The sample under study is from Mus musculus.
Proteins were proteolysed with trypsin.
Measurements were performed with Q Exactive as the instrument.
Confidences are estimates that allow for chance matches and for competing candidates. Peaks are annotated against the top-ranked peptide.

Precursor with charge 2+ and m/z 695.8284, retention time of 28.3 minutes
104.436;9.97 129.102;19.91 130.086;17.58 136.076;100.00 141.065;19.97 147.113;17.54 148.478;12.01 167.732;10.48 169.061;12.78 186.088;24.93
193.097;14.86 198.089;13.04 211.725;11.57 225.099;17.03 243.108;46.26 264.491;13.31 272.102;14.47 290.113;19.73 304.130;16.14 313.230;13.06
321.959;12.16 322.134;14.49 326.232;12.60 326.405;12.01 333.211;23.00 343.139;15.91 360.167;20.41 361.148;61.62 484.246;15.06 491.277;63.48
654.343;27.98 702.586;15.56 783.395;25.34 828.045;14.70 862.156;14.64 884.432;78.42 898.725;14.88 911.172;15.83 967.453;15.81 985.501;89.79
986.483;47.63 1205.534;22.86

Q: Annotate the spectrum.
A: {"147.113": "y1", "333.211": "y3", "491.277": "y5", "654.343": "y6", "783.395": "y7", "884.432": "y8", "985.501": "y9", "186.088": "b2", "243.108": "b3", "129.102": "y1-H2O", "130.086": "y1-NH3", "484.246": "y9-H2O++", "169.061": "b2-NH3", "225.099": "b3-H2O", "136.076": "imm. Y"}

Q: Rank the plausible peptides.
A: ANGYTTEYSASVK, 99%

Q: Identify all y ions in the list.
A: y1, y3, y5, y6, y7, y8 and y9.

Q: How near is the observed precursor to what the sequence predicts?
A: +0.7 ppm, based on a calculated m/z of 695.8279.